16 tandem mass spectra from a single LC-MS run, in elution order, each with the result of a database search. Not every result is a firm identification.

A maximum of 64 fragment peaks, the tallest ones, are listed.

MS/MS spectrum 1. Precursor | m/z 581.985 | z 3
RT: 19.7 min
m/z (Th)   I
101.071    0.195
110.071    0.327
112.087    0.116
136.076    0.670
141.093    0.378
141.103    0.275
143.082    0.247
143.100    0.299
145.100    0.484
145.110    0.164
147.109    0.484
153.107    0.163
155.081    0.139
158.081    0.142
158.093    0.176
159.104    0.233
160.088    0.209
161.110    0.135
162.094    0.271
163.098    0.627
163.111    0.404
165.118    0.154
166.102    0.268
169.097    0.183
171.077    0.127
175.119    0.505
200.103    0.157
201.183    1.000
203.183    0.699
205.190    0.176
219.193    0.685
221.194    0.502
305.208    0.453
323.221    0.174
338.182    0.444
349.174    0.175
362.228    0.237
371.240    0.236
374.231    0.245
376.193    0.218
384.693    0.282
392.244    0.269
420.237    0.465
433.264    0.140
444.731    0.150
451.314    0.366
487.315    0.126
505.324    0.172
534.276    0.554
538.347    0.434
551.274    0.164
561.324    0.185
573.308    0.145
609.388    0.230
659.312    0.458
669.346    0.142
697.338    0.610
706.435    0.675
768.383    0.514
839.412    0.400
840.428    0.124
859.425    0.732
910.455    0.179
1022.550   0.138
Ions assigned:
mz,ion
451.314,y1
538.347,y2
609.388,y3
706.435,y4
420.237,b1
534.276,b2
697.338,b3
768.383,b4
839.412,b5
910.455,b6
392.244,a1
669.346,a3
101.071,imm. Q
136.076,imm. Y
305.208,whole tag
Top candidate: (+304.21)-N(+0.98)NYAAAQPASK(+304.21)
Match confidence: 95%
Formula: C62[13C]14H122N20[15N]2O24 | Monoisotopic mass: 1742.9413 Da | Backbone bonds with an ion: 10 of 10 | Order not shown by the fragments: none

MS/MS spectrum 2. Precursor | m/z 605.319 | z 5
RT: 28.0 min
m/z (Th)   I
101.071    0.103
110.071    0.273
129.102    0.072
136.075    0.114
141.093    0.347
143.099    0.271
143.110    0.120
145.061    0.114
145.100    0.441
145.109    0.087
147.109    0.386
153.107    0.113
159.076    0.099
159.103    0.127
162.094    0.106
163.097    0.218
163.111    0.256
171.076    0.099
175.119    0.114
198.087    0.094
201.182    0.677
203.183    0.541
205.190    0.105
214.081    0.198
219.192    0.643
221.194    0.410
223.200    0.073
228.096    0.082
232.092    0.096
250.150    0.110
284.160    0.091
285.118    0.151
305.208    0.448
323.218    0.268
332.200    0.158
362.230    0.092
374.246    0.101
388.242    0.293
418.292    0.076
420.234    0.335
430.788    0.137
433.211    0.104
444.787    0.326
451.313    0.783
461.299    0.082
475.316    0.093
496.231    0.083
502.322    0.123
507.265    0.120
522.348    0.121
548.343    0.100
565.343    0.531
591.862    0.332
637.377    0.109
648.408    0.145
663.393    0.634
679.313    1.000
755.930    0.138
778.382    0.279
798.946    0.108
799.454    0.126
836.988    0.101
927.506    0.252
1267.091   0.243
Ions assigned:
mz,ion
451.313,y1
420.234,b1
507.265,b2
679.313,b4
778.382,b5
305.208,whole tag
Top candidate: (+304.21)-N(+0.98)SGDVSGSASSTAGSSAISK(+304.21)PNK(+304.21)
Match confidence: 30%
Close rivals: (+304.21)-NSGDVSGSASSTAGSSAISK(+304.21)PN(+0.98)K(+304.21) 20%

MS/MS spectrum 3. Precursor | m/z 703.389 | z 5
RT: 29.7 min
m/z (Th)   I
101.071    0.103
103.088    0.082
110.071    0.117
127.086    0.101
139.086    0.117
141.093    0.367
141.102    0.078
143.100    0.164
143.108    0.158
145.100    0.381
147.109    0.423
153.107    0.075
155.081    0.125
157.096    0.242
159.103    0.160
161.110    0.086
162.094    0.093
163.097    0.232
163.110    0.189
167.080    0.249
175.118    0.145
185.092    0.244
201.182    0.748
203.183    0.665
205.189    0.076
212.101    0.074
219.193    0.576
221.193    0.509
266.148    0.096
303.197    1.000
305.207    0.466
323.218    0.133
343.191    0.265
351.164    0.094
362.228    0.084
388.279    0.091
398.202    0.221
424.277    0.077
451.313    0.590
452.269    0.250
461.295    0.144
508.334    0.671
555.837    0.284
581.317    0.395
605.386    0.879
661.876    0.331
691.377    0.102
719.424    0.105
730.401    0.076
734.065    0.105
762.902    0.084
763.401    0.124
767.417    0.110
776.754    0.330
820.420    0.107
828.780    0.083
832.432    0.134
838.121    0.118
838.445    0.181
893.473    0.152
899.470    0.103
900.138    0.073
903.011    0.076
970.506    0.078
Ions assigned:
mz,ion
451.313,y1
508.334,y2
605.386,y3
303.197,y3 2+
719.424,y4
581.317,b2
555.837,b4 2+
661.876,b6 2+
424.277,a1
398.202,int(PSVN)
101.071,imm. Q
305.207,whole tag
Top candidate: (+304.21)-FEPK(+304.21)PN(+0.98)SNDK(+304.21)QQPSPSVNPGK(+304.21)
Match confidence: 70%
Close rivals: (+304.21)-FEPK(+304.21)PNSN(+0.98)DK(+304.21)QQPSPSVNPGK(+304.21) 5%

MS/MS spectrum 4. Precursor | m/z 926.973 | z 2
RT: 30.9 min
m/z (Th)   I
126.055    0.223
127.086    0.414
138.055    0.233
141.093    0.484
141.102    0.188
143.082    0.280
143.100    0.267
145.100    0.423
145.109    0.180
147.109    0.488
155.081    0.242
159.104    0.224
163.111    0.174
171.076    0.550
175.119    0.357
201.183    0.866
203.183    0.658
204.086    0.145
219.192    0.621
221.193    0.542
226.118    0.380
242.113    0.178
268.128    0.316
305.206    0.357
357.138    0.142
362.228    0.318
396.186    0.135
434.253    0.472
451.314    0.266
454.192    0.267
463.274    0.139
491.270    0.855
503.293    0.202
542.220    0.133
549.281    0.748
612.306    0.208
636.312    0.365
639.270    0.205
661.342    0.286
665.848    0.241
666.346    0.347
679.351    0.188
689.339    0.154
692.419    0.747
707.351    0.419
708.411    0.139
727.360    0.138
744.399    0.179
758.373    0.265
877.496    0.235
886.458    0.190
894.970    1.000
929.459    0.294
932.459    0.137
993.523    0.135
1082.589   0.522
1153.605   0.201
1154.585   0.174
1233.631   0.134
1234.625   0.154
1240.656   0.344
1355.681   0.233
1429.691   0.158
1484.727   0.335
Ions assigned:
mz,ion
175.119,y1
503.293,y5
434.253,b1
549.281,b2
636.312,b3
707.351,b4
932.459,b6
744.399,y8-CH4SO
396.186,y8-NH3 2+
1082.589,y11-CH4SO
1240.656,y13-CH4SO
1355.681,y14-CH4SO
689.339,b4-H2O
679.351,a4
894.970,parent-CH4SO 2+
Top candidate: (+304.21)-EDSAPQIGM(+15.99)TGGTLR
Match confidence: 85%
Formula: C69[13C]7H129N22[15N]O28S | Monoisotopic mass: 1851.9303 Da | Backbone bonds with an ion: 7 of 14 | Peptide ends: one end was not made by the enzyme | Order not shown by the fragments: P5-Q6, I7-T10, G11-L14

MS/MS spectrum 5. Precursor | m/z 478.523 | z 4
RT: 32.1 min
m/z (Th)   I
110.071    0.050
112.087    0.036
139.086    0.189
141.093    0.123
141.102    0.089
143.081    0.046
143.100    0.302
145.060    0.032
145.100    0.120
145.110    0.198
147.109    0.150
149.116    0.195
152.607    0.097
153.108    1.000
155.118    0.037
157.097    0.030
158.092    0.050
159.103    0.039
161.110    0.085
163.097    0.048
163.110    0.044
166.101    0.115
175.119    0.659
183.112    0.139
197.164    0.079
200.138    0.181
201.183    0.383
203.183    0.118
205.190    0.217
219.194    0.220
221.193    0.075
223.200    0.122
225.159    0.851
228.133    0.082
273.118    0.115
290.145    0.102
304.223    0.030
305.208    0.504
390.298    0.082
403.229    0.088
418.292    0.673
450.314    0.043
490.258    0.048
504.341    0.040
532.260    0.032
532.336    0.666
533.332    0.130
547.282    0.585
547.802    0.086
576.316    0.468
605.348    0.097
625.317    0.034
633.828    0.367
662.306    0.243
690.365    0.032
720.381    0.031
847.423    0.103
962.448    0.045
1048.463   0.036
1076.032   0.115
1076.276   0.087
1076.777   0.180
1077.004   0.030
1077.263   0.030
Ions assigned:
mz,ion
175.119,y1
290.145,y2
403.229,y3
490.258,y4
547.282,y5
662.306,y6
547.802,y7 2+
576.316,y8 2+
633.828,y9 2+
690.365,y10 2+
418.292,b1
532.336,b2
158.092,y1-NH3
273.118,y2-NH3
625.317,y9-NH3 2+
390.298,a1
504.341,a2
605.348,int(N(+0.98)GK(+304.21))
720.381,int(N(+0.98)GK(+304.21)D)
112.087,imm. R-NH3
305.208,whole tag
Top candidate: (+304.21)-INLN(+0.98)GK(+304.21)DGSIDR
Match confidence: 90%
Formula: C67[13C]14H139N23[15N]2O27 | Monoisotopic mass: 1910.0683 Da | Backbone bonds with an ion: 11 of 11 | Order not shown by the fragments: none

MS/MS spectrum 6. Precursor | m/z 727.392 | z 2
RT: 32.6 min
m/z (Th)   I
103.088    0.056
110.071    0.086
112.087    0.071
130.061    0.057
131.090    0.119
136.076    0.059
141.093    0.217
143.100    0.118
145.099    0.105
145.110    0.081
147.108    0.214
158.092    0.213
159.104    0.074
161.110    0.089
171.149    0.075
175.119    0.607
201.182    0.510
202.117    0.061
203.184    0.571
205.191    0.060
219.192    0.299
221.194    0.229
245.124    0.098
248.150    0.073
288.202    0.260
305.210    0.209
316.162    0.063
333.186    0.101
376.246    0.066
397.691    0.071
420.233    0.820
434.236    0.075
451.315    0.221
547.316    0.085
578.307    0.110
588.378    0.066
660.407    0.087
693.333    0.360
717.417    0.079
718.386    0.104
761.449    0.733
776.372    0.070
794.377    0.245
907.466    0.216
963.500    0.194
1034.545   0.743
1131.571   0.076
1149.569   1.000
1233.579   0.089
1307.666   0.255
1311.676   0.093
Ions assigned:
mz,ion
175.119,y1
333.186,y3
434.236,y4
547.316,y5
660.407,y6
761.449,y7
963.500,y9
1034.545,y10
420.233,b1
578.307,b3
693.333,b4
794.377,b5
907.466,b6
158.092,y1-NH3
245.124,y2-NH3
316.162,y3-NH3
776.372,b5-H2O
718.386,parent-H2O 2+
112.087,imm. R-NH3
305.210,whole tag
Top candidate: (+304.21)-N(+0.98)ASDTILTASR
Match confidence: 99%
Formula: C53[13C]7H104N17[15N]O23 | Monoisotopic mass: 1452.7727 Da | Backbone bonds with an ion: 9 of 10 | Order not shown by the fragments: A9-S10

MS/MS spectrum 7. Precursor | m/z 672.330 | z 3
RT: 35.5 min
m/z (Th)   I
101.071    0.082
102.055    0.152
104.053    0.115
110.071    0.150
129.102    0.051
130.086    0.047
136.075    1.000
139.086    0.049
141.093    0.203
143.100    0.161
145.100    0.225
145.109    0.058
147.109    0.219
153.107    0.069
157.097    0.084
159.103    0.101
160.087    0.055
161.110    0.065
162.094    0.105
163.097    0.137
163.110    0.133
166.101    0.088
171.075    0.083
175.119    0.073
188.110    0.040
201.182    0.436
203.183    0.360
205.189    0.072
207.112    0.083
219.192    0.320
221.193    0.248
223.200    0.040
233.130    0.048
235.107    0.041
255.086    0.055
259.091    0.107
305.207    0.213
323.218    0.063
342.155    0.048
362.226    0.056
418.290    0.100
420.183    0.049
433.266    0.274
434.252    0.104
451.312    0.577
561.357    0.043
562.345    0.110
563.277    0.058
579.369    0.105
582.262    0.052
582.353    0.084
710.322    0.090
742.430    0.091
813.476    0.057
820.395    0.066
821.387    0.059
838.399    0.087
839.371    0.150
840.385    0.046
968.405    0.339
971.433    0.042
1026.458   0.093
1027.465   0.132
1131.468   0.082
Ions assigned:
mz,ion
451.312,y1
579.369,y2
742.430,y3
813.476,y4
433.266,b1
582.262,b2
710.322,b3
839.371,b4
968.405,b5
1131.468,b6
561.357,y2-H2O
562.345,y2-NH3
434.252,y5-NH3 2+
101.071,imm. Q
102.055,imm. E
136.075,imm. Y
305.207,whole tag
Top candidate: (+304.21)-QC(+45.99)QEEYAAYQK(+304.21)
Match confidence: 99%
Formula: C73[13C]14H135N21[15N]2O27S2 | Monoisotopic mass: 2013.9750 Da | Backbone bonds with an ion: 10 of 10 | Peptide ends: one end was not made by the enzyme | Order not shown by the fragments: none

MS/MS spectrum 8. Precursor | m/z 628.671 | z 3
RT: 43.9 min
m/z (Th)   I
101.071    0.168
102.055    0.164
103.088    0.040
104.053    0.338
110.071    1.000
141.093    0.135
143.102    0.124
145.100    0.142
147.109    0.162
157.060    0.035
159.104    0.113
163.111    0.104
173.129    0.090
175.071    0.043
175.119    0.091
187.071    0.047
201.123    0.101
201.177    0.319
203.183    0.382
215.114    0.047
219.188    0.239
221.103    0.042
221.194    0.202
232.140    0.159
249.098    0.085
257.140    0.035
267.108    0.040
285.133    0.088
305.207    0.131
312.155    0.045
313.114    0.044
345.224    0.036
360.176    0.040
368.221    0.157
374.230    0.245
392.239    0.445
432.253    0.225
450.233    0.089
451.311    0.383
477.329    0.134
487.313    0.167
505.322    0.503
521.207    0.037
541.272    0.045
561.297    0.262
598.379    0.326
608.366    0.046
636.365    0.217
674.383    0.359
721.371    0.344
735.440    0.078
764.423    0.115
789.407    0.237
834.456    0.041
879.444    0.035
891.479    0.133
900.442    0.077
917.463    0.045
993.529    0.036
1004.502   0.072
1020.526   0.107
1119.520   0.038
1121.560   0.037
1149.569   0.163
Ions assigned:
mz,ion
175.119,y1
232.140,y2
345.224,y3
432.253,y4
561.297,y5
674.383,y6
789.407,y7
917.463,y8
1004.502,y9
392.239,b1
505.322,b2
636.365,b3
764.423,b4
215.114,y2-NH3
900.442,y8-NH3
450.233,y8-H2O 2+
487.313,b2-H2O
477.329,a2
608.366,a3
101.071,imm. Q
102.055,imm. E
104.053,imm. M
Top candidate: (+304.21)-SIMQNSQN(+0.98)LESIGR selected as M+2
Match confidence: 90%
Formula: C70[13C]7H132N23[15N]O28S | Monoisotopic mass: 1880.9569 Da | Backbone bonds with an ion: 13 of 13 | Order not shown by the fragments: none

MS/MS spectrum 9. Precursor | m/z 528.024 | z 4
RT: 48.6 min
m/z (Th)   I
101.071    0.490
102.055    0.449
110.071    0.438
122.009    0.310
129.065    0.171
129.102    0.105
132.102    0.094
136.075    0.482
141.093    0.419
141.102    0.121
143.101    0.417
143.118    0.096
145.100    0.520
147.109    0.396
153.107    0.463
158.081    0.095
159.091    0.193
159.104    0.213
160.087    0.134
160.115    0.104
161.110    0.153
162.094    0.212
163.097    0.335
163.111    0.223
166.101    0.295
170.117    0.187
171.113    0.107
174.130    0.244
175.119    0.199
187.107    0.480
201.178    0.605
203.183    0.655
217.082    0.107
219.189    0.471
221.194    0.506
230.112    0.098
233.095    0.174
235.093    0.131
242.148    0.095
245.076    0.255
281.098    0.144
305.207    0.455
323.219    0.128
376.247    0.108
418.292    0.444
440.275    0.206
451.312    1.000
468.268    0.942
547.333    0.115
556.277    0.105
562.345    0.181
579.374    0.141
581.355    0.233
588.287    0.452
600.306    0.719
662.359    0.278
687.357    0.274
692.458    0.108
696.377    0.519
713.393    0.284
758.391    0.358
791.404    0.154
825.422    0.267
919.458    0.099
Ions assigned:
mz,ion
451.312,y1
600.306,y2
713.393,y3
468.268,b1
581.355,b2
696.377,b3
825.422,b4
440.275,a1
101.071,imm. Q
102.055,imm. E
136.075,imm. Y
305.207,whole tag
Top candidate: (+304.21)-YLDETQGAN(+0.98)VIC(+45.99)K(+304.21)
Match confidence: 80%
Close rivals: (+304.21)-YLDETQ(+0.98)GANVIC(+45.99)K(+304.21) 5%

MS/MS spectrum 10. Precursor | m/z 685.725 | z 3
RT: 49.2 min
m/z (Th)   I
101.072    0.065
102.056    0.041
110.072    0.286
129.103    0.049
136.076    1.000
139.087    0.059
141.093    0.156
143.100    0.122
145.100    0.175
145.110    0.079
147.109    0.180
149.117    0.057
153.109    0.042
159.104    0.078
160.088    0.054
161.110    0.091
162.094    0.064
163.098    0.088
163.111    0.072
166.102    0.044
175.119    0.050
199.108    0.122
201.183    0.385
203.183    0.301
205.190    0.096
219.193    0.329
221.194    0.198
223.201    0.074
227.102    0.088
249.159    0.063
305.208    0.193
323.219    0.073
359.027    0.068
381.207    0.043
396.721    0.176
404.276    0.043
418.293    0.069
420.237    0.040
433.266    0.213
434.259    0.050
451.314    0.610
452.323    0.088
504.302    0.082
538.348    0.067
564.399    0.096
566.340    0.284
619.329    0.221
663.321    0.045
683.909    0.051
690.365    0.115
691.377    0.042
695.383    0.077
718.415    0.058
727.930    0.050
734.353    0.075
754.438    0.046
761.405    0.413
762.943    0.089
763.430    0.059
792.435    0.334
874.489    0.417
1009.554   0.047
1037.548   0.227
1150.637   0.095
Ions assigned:
mz,ion
451.314,y1
566.340,y2
695.383,y3
792.435,y4
396.721,y4 2+
433.266,b1
504.302,b2
619.329,b3
690.365,b4
761.405,b5
874.489,b6
1037.548,b7
1150.637,b8
1009.554,a7
199.108,int(PE-CO)
227.102,int(PE)
101.072,imm. Q
102.056,imm. E
136.076,imm. Y
305.208,whole tag
Top candidate: (+304.21)-QAN(+0.98)AAIYLLPEN(+0.98)K(+304.21)
Match confidence: 99%
Formula: C79[13C]14H151N21[15N]2O28 | Monoisotopic mass: 2054.1509 Da | Backbone bonds with an ion: 12 of 12 | Order not shown by the fragments: none

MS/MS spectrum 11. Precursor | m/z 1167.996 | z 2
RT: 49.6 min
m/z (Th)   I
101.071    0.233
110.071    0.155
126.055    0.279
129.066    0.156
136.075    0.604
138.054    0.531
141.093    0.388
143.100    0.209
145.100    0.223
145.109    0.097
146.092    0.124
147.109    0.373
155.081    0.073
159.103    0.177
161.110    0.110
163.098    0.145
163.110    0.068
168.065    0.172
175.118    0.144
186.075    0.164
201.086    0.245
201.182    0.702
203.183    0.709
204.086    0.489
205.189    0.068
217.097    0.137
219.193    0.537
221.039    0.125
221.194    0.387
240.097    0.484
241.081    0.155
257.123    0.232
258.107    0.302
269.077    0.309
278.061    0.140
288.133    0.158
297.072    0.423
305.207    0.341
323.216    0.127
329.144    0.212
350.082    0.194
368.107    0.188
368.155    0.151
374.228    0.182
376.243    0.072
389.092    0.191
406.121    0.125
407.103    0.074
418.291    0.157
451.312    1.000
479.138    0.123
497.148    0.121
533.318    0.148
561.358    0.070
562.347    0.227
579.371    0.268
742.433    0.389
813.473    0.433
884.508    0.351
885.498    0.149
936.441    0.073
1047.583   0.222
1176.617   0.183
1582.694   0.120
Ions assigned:
mz,ion
451.312,y1
579.371,y2
742.433,y3
813.473,y4
884.508,y5
1047.583,y6
1176.617,y7
1582.694,y10
297.072,b2
368.107,b3
497.148,b4
561.358,y2-H2O
562.347,y2-NH3
479.138,b4-H2O
269.077,a2
329.144,int(AEQ)
350.082,int(C(+45.99)AE)
389.092,int(C(+45.99)QE-H2O)
406.121,int(QQC(+45.99))
407.103,int(C(+45.99)QE)
101.071,imm. Q
136.075,imm. Y
Top candidate: FC(+45.99)AEQQC(+45.99)QEEYAAYQK(+304.21)
Match confidence: 99%
Formula: C92[13C]7H147N24[15N]O32S4 | Monoisotopic mass: 2333.9732 Da | Backbone bonds with an ion: 11 of 15 | Order not shown by the fragments: F1-C2, C7-E9

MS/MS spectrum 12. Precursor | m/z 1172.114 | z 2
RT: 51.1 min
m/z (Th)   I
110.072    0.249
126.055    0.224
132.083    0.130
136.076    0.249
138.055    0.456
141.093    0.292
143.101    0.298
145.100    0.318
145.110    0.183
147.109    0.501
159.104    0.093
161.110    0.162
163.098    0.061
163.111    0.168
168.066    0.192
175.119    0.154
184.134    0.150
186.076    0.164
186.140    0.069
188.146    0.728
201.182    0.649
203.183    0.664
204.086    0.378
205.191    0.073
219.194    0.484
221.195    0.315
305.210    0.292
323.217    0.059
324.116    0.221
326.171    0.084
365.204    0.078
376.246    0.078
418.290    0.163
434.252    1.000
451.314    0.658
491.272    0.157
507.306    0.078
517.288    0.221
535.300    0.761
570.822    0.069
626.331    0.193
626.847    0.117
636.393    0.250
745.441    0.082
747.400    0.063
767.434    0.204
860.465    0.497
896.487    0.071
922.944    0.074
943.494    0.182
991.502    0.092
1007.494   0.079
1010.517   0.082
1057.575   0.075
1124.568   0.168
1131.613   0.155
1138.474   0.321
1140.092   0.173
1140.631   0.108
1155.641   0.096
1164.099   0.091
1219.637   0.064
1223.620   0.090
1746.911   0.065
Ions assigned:
mz,ion
451.314,y1
636.393,y3
767.434,y4
1010.517,y6
1124.568,y7
1223.620,y8
434.252,b1
535.300,b2
745.441,b4
860.465,b5
1007.494,b6
1219.637,b8
517.288,b2-H2O
943.494,b6-CH4SO
1155.641,b8-CH4SO
507.306,a2
326.171,int(PLD)
305.210,whole tag
Top candidate: (+304.21)-ETPLDM(+15.99)IVNNEMGQK(+304.21)
Match confidence: 99%
Formula: C85[13C]14H167N25[15N]2O33S2 | Monoisotopic mass: 2342.2071 Da | Backbone bonds with an ion: 11 of 14 | Peptide ends: one end was not made by the enzyme | Order not shown by the fragments: P3-L4, N10-E11, G13-Q14

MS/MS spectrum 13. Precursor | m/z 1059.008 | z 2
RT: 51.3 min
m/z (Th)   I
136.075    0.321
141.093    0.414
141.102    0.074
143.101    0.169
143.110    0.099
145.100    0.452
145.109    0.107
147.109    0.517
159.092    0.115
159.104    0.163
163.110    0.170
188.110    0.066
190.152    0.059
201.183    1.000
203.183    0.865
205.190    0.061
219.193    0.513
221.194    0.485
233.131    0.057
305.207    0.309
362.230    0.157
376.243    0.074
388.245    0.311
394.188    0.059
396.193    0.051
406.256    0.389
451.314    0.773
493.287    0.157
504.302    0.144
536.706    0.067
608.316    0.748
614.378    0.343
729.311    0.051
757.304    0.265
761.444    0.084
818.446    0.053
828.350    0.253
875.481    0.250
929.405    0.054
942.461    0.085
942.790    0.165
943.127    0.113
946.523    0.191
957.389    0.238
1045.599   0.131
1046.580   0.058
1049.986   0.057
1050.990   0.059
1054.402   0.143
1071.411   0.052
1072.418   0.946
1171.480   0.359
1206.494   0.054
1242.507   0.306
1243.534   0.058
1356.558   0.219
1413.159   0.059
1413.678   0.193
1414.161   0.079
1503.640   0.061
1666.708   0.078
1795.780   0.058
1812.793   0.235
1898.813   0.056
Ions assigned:
mz,ion
451.314,y1
614.378,y2
761.444,y3
875.481,y4
946.523,y5
1045.599,y6
406.256,b1
493.287,b2
608.316,b3
757.304,b4
828.350,b5
957.389,b6
1072.418,b7
1171.480,b8
1242.507,b9
1356.558,b10
1503.640,b11
1666.708,b12
1054.402,b7-H2O
729.311,a4
1049.986,parent-H2O 2+
136.075,imm. Y
Top candidate: (+304.21)-TSDC(+45.99)AEDVANFYK(+304.21)
Match confidence: 99%
Formula: C77[13C]14H141N21[15N]2O30S2 | Monoisotopic mass: 2116.0067 Da | Backbone bonds with an ion: 12 of 12 | Peptide ends: one end was not made by the enzyme | Order not shown by the fragments: none

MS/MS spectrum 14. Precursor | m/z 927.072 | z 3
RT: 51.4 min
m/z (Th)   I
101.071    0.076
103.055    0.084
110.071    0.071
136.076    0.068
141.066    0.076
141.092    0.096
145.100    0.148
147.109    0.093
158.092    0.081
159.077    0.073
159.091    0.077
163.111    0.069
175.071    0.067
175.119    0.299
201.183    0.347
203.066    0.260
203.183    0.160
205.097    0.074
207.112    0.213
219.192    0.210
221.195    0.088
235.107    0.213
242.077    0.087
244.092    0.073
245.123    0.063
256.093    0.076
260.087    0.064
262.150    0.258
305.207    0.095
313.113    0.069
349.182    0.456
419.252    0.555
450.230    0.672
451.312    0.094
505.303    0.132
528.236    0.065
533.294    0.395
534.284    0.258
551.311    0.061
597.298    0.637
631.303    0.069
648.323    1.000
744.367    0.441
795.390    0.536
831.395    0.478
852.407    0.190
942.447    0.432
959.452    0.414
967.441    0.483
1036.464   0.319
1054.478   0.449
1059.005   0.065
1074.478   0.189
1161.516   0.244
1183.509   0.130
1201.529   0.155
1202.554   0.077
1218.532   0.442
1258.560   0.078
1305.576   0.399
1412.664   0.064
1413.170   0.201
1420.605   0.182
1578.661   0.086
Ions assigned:
mz,ion
175.119,y1
262.150,y2
349.182,y3
450.230,y4
597.298,y5
744.367,y6
831.395,y7
959.452,y8
1074.478,y9
1161.516,y10
1218.532,y11
1305.576,y12
1420.605,y13
1578.661,y15
419.252,b1
533.294,b2
648.323,b3
795.390,b4
852.407,b5
967.441,b6
1054.478,b7
1201.529,b8
1258.560,b9
158.092,y1-NH3
245.123,y2-NH3
631.303,b3-NH3
1036.464,b7-H2O
505.303,a2
141.066,int(GT-H2O)
159.077,int(GT)
175.071,int(SS)
203.066,int(DS)
205.097,int(FG)
207.112,int(SF-CO)
235.107,int(SF)
242.077,int(GDS-H2O)
244.092,int(DQ)
260.087,int(GDS)
101.071,imm. Q
Top candidate: (+304.21)-NNN(+0.98)FGDSFGTDSGSDQSFFTSSR
Match confidence: 60%
Close rivals: (+304.21)-NN(+0.98)NFGDSFGTDSGSDQSFFTSSR 40%

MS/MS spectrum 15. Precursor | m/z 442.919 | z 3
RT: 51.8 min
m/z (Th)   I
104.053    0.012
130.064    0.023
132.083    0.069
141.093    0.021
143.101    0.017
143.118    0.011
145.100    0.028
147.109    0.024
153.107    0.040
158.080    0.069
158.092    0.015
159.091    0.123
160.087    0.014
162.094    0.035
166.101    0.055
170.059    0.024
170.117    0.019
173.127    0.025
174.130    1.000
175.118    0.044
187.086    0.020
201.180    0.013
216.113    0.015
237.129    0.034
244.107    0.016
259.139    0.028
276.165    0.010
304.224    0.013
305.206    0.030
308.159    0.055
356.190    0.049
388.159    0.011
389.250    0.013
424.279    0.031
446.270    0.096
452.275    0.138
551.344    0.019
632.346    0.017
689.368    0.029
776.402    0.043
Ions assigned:
mz,ion
175.118,y1
276.165,y2
389.250,y3
446.270,y4
632.346,y5
689.368,y6
776.402,y7
452.275,b1
551.344,b2
158.092,y1-NH3
259.139,y2-NH3
308.159,y5-NH3 2+
424.279,a1
388.159,int(SGWG)
159.091,imm. W
Top candidate: (+304.21)-FVSGWGLTR
Match confidence: 99%
Formula: C55[13C]7H95N16[15N]O15 | Monoisotopic mass: 1325.7399 Da | Backbone bonds with an ion: 8 of 8 | Peptide ends: one end was not made by the enzyme | Order not shown by the fragments: none

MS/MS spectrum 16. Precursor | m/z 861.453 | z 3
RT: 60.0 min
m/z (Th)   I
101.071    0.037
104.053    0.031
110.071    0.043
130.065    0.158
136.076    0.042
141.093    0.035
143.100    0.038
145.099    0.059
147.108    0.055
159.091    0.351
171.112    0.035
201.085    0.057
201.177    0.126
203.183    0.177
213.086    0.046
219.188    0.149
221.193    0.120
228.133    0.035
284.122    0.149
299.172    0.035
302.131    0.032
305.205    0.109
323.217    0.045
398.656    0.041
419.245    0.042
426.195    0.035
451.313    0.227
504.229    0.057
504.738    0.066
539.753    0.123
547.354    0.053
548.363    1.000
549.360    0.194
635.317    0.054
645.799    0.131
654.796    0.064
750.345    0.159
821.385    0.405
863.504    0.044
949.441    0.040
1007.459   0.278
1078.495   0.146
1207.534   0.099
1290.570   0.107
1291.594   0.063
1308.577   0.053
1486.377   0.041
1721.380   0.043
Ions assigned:
mz,ion
451.313,y1
548.363,y2
863.504,y5
419.245,b1
635.317,b3
750.345,b4
821.385,b5
1007.459,b6
1078.495,b7
1207.534,b8
1308.577,b9
1290.570,b9-H2O
171.112,int(AV)
201.085,int(AE)
213.086,int(DP)
228.133,int(VQ)
284.122,int(AET-H2O)
302.131,int(AET)
159.091,imm. W
305.205,whole tag
Top candidate: (+304.21)-NTDN(+0.98)AWAETIAVQISDPK(+304.21)
Match confidence: 98%
Formula: C99[13C]14H180N28[15N]2O38 | Monoisotopic mass: 2581.3485 Da | Backbone bonds with an ion: 11 of 17 | Order not shown by the fragments: T2-D3, I10-Q13, I14-D16

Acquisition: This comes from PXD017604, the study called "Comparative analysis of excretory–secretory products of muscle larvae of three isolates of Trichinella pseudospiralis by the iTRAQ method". The sample comes from Trichinella pseudospiralis. ES proteins digested enzymatically, labelled with iTRAQ (113/117 USA, 114/118 AUS, 115/119 RUS), pooled and fractionated; LC-MS/MS on Q Exactive. Sample conditions: material: excretory-secretory products of muscle larvae; time: muscle larva stage; isolates mixed: USA, Australia, Russia (2 channels each). Proteins were digested with trypsin. Source instrument: Q Exactive.